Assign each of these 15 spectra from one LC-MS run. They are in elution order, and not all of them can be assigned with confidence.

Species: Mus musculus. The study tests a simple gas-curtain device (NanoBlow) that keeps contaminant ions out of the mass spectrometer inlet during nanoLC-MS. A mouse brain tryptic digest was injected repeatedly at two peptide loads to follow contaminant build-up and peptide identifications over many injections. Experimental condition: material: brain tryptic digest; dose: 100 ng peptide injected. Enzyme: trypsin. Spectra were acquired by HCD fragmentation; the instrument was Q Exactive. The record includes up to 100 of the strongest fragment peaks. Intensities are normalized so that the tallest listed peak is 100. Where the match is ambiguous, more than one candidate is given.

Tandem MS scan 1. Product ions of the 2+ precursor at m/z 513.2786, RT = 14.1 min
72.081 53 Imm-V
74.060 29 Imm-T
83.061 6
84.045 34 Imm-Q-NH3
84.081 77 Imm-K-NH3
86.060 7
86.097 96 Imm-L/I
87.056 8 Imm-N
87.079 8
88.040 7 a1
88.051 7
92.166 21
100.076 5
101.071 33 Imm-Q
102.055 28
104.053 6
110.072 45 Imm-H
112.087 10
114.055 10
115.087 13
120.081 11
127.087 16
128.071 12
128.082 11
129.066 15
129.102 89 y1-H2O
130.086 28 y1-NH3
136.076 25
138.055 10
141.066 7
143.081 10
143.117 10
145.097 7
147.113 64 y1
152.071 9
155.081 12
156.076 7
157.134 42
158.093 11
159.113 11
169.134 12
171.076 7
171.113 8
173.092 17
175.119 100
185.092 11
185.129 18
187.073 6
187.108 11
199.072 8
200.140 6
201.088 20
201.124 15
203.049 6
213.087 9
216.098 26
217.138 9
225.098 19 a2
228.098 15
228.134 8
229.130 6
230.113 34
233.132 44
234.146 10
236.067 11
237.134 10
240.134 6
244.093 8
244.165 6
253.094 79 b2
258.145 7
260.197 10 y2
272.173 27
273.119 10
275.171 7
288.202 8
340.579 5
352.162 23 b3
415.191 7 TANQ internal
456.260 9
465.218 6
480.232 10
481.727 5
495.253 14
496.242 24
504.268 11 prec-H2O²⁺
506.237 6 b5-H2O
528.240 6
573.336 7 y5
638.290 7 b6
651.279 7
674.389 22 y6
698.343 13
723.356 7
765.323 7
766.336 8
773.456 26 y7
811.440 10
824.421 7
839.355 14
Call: DHVTANQLK - 99%
Precursor mass error: +12.2 ppm | Source protein: Neurobeachin (Nbea, Q9EPN1)

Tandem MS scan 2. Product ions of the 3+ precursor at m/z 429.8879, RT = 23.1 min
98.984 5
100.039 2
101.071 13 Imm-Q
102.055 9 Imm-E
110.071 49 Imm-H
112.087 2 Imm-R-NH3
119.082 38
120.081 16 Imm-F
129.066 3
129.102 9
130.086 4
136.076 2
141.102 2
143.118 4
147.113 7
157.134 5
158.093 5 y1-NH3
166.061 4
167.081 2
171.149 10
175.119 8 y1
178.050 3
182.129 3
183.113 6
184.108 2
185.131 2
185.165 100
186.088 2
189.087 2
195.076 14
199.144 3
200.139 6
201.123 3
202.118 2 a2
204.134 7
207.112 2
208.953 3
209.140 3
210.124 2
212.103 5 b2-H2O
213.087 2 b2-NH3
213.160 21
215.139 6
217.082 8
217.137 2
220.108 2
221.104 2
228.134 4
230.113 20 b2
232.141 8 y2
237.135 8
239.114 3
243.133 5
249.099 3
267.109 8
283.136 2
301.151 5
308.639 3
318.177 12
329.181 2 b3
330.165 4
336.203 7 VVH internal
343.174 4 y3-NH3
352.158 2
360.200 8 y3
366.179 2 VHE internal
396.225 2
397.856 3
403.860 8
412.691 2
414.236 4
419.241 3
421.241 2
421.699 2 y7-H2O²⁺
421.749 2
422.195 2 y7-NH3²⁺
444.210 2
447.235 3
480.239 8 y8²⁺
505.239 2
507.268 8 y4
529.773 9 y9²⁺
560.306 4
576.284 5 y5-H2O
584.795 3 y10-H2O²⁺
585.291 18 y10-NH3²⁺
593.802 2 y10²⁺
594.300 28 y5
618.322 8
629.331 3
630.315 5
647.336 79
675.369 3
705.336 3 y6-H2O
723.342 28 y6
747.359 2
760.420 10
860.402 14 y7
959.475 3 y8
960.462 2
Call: TQVVHESFQGR - 99%
Precursor mass error: +4.0 ppm | Source protein: Myelin-associated glycoprotein (Mag, P20917)
Probably co-isolated: VISELNGK/2 at m/z 430.25, with 147.11 is y1 | 204.13 is y2 | 213.16 is b2 | 318.18 is y3 | 560.31 is y5 | 647.34 is y6 | 760.42 is y7

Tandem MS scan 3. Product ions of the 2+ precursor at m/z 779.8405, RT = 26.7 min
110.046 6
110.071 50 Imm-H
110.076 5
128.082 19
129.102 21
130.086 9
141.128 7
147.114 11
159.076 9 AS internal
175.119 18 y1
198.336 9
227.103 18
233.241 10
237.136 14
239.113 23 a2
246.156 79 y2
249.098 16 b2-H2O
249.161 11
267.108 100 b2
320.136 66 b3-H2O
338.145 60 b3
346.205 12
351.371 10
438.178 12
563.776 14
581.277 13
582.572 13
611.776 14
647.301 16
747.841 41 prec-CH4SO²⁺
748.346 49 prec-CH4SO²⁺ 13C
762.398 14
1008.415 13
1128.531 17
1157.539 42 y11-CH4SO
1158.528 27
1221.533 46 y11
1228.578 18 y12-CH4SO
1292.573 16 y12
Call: HEAPMQM(ox)ASAQDAR - 75%; HEAPM(ox)QMASAQDAR - 15%
Source protein: Ras-related protein Rab-3C (Rab3c, P62823)

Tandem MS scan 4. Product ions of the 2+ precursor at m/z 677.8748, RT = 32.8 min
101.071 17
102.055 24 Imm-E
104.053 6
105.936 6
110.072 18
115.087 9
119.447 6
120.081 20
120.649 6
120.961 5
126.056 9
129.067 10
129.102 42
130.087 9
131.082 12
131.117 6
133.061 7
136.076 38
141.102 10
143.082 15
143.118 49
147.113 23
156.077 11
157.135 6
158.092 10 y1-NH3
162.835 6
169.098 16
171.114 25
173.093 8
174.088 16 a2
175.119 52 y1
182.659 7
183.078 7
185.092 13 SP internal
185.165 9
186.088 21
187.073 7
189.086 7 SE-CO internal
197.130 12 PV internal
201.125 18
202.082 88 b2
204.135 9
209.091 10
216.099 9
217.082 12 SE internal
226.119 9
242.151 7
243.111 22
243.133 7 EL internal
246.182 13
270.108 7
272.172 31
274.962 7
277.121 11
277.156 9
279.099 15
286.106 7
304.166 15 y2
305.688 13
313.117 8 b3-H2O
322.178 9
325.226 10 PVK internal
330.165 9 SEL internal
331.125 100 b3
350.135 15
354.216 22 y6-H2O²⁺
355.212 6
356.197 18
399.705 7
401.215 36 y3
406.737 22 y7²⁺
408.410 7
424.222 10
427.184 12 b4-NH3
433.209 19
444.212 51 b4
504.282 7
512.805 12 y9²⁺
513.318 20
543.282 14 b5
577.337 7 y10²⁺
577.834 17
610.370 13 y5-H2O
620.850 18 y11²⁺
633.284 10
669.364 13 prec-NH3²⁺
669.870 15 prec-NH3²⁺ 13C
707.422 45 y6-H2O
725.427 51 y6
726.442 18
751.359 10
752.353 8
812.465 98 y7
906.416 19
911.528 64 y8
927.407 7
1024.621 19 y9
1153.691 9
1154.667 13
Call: NSELVSPVKPER - 99%
Precursor mass error: +7.2 ppm | Source protein: G protein-regulated inducer of neurite outgrowth 1 (Gprin1, Q3UNH4)

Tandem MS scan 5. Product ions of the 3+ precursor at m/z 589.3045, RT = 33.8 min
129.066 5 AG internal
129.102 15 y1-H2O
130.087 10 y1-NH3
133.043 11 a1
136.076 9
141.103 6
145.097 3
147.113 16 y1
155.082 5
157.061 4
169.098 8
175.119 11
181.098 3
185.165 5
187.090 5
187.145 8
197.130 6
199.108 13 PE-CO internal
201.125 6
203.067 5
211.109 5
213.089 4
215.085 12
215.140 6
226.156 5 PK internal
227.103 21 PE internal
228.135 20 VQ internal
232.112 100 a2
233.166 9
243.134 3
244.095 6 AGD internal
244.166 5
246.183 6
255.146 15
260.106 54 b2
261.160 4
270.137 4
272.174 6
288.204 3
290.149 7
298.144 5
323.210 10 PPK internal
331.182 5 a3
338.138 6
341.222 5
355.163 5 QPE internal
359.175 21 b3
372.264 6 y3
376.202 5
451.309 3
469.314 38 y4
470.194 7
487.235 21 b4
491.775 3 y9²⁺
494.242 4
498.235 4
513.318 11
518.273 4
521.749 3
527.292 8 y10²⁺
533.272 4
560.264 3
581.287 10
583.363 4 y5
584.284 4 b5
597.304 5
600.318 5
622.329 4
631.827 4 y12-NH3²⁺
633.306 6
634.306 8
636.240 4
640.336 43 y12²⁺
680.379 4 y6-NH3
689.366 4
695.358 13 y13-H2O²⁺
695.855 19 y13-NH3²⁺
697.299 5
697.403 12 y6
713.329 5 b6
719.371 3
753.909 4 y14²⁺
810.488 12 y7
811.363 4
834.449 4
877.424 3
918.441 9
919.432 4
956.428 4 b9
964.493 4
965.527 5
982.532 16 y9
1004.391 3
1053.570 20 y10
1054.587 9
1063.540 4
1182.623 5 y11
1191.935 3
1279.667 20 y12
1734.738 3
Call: C(cam)VVQPEAGDLNNPPKK - 98%
Precursor mass error: +5.0 ppm | Source protein: Inositol 1,4,5-trisphosphate-gated calcium channel ITPR1 (Itpr1, P11881)

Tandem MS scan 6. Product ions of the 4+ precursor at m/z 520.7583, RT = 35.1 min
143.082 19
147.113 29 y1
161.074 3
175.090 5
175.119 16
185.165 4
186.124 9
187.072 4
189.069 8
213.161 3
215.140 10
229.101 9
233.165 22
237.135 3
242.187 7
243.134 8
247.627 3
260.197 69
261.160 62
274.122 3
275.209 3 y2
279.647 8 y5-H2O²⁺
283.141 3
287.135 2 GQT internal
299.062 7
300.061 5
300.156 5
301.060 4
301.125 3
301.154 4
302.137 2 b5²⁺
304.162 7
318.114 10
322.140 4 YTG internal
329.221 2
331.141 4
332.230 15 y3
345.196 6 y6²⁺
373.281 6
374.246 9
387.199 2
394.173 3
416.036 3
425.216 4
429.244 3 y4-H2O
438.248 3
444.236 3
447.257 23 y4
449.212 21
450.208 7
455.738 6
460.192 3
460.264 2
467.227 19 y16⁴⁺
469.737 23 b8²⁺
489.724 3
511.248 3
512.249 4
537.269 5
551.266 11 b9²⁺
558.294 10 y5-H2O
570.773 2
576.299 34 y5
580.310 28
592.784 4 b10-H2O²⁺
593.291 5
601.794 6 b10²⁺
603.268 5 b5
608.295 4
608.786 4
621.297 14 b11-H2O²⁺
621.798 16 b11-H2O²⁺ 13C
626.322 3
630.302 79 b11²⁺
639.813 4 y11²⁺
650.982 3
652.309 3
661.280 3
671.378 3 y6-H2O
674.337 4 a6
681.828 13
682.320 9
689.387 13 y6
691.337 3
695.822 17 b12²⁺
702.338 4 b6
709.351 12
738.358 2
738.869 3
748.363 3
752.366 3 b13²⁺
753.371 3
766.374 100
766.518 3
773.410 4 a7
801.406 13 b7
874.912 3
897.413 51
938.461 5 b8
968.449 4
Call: RGQTC(cam)VVHYTGMLEDGKK isolated at M+1 - 90%

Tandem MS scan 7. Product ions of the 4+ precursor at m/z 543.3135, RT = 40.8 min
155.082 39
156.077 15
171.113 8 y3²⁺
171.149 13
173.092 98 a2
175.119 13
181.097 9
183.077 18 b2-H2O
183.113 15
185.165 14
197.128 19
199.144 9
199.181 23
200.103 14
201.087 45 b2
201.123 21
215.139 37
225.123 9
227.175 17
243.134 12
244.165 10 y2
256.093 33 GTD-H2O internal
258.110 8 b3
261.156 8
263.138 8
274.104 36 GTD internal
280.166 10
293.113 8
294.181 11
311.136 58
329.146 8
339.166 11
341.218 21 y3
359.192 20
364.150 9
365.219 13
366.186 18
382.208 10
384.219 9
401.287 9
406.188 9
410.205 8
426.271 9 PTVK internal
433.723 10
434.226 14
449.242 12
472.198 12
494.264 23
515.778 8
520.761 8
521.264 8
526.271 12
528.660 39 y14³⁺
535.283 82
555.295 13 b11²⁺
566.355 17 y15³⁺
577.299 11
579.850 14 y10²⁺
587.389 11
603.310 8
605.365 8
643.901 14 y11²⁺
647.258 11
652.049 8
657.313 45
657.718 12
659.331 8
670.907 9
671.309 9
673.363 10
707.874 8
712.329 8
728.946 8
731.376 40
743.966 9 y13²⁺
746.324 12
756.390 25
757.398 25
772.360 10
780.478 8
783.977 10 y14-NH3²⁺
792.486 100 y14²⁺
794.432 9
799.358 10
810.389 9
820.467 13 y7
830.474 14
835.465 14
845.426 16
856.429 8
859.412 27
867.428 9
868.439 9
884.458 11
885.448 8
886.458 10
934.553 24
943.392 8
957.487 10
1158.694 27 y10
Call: AEGTDIPTVKPLKPRPEPPK - 99%
Precursor mass error: +4.2 ppm | Source protein: Zinc finger C2HC domain-containing protein 1A (Zc2hc1a, Q8BJH1)

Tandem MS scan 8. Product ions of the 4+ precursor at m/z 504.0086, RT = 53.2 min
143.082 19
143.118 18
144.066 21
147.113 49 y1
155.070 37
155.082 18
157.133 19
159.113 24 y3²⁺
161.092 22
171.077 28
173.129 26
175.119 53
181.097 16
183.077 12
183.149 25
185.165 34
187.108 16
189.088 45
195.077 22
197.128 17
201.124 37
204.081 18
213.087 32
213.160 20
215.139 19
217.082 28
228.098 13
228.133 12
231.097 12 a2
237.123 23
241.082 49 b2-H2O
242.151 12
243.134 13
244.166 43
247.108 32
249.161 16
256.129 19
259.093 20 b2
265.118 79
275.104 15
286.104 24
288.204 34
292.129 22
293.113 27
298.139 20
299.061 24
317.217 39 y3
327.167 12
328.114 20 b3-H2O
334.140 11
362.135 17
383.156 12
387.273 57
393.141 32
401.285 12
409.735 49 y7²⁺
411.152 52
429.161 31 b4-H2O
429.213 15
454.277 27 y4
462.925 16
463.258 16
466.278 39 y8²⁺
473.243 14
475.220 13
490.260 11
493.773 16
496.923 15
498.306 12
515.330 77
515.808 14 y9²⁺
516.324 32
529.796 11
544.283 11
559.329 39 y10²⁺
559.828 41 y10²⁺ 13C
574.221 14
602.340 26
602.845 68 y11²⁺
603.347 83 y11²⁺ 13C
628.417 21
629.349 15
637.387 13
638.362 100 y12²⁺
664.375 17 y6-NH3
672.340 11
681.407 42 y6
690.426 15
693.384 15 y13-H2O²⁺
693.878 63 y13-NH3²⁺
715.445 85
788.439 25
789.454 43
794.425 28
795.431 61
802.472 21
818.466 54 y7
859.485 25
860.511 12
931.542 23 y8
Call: EESTYQASSVLHNIHGLK - 99%
Precursor mass error: +4.5 ppm | Source protein: Inactive dipeptidyl peptidase 10 (Dpp10, Q6NXK7)

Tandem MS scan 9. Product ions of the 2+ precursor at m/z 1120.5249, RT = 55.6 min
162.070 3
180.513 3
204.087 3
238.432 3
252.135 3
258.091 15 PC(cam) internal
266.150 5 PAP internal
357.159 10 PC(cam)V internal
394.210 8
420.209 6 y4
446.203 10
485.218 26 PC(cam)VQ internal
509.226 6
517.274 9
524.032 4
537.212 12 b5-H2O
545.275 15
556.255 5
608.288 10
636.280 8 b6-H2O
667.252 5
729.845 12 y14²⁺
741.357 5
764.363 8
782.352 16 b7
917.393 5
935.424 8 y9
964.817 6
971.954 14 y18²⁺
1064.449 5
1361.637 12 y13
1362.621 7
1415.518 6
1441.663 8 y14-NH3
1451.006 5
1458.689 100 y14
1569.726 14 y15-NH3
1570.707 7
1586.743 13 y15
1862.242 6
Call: EPAPC(cam)VQPPTVEANAMQTGDK - 90%
Precursor mass error: +4.6 ppm | Source protein: Breast carcinoma-amplified sequence 1 homolog (Bcas1, Q80YN3)

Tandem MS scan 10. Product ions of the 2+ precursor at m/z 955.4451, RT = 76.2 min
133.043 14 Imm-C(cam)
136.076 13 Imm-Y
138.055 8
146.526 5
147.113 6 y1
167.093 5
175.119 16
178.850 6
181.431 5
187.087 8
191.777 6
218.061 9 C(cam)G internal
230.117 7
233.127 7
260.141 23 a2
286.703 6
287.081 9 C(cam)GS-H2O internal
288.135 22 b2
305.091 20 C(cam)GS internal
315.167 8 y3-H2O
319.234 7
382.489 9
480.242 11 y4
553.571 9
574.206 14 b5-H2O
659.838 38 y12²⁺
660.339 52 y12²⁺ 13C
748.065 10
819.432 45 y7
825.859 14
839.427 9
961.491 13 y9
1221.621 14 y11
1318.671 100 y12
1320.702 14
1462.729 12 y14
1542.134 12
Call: TWC(cam)GSPPYAAPELFEGK - 99%
Precursor mass error: +2.1 ppm | Source protein: Serine/threonine-protein kinase SIK3 (Sik3, Q6P4S6)

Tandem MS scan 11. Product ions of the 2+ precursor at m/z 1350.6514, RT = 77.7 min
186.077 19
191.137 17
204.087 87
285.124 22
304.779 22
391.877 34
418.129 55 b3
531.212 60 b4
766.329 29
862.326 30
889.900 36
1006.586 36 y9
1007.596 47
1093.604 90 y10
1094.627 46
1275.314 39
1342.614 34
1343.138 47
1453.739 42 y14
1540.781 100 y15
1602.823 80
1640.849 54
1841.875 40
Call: (ac)-MEDIDQSSLVSSSADSPPRPPPAFK - 90%
Precursor mass error: +5.0 ppm | Source protein: Reticulon-4 (Rtn4, Q99P72)

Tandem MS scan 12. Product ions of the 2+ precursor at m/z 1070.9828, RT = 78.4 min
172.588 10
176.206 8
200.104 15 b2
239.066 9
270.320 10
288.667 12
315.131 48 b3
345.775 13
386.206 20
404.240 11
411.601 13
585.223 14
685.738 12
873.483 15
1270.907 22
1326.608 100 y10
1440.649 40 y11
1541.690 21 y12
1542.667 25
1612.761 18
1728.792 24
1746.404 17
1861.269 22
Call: AQDVDATNPNYEIMC(cam)MIR - 90%
Precursor mass error: +5.7 ppm | Source protein: Kinesin-like protein KIF2A (Kif2a, P28740)

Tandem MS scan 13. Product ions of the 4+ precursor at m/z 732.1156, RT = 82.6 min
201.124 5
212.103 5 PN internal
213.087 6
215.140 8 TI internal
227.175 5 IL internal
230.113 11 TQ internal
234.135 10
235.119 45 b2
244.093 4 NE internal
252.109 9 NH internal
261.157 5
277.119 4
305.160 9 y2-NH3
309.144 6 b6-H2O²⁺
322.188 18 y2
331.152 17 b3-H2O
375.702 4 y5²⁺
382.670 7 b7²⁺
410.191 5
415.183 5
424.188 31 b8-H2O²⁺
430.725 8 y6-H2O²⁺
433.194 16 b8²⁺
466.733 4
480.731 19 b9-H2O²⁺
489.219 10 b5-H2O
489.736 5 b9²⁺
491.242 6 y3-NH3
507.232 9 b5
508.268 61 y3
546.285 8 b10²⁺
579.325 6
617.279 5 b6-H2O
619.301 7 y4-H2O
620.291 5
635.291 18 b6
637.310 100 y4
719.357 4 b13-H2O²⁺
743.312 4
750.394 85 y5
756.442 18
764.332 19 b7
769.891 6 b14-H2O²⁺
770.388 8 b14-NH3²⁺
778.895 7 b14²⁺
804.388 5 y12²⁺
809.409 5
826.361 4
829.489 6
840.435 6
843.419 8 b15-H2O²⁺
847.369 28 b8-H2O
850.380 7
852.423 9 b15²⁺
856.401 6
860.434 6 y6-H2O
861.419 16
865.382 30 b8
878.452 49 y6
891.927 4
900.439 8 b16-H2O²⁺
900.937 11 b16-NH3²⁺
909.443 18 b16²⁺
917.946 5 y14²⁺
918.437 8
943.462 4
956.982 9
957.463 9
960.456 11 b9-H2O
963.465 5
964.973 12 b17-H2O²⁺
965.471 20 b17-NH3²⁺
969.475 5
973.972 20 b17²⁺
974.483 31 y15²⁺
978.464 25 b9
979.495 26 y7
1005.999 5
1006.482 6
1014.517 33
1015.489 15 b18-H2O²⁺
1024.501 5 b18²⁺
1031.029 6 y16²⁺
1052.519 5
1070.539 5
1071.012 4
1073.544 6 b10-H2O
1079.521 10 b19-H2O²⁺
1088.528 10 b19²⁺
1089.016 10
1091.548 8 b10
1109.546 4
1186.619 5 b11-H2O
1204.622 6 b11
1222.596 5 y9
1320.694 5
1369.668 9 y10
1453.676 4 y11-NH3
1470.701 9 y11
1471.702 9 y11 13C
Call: HPNGTQETILLNHTFNETQIEWFR - 99%
Precursor mass error: +4.4 ppm | Source protein: Aconitate hydratase, mitochondrial (Aco2, Q99KI0)

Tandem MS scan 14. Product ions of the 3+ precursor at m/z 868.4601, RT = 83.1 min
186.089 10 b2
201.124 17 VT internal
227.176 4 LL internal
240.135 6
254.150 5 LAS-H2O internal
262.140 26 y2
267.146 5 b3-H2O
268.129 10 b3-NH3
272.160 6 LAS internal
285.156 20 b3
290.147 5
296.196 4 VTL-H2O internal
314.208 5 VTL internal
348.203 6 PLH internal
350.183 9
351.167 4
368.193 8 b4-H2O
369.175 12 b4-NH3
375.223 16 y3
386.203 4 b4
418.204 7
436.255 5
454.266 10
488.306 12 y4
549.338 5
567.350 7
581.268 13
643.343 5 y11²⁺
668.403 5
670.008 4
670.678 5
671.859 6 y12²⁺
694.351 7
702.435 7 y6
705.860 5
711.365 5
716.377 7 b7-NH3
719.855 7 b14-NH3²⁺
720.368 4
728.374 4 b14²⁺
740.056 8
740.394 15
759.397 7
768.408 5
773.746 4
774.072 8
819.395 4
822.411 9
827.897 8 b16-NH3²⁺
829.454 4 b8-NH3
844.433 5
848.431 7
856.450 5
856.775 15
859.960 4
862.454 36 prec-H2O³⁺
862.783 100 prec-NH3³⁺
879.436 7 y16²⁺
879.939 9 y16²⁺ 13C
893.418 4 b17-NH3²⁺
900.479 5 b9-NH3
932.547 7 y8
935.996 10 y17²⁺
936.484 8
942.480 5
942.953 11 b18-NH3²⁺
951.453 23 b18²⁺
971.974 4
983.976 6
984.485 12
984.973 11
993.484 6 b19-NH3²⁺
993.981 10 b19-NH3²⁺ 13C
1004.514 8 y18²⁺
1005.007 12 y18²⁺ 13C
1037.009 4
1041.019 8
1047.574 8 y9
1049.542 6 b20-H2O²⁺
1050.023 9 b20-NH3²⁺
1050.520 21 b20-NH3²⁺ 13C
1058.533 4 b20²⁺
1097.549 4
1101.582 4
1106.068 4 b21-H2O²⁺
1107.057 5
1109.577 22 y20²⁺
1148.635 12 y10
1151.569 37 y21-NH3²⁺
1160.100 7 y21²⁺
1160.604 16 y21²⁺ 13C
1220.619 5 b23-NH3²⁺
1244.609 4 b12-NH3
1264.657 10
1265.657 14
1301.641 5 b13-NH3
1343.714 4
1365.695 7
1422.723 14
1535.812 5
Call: QGVTPLHLASQEGHTDMVTLLLDK - 99%
Precursor mass error: +6.1 ppm | Source protein: Ankyrin-2 (Ank2, Q8C8R3)

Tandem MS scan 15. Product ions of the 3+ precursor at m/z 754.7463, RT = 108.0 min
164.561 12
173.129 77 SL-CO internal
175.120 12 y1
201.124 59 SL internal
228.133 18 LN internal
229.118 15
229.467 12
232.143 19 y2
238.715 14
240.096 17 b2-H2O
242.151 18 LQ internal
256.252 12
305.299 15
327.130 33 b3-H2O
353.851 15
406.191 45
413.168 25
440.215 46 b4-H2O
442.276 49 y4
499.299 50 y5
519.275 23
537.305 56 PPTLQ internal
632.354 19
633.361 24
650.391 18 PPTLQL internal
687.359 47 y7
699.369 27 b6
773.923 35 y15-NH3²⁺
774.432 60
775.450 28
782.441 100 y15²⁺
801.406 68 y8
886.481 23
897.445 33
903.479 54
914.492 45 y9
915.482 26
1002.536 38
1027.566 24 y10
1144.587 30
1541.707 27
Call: EQSLLQPPTLQLLNGMGPLGR - 90%
Precursor mass error: -1.4 ppm | Source protein: Serine/threonine-protein kinase SIK3 (Sik3, Q6P4S6)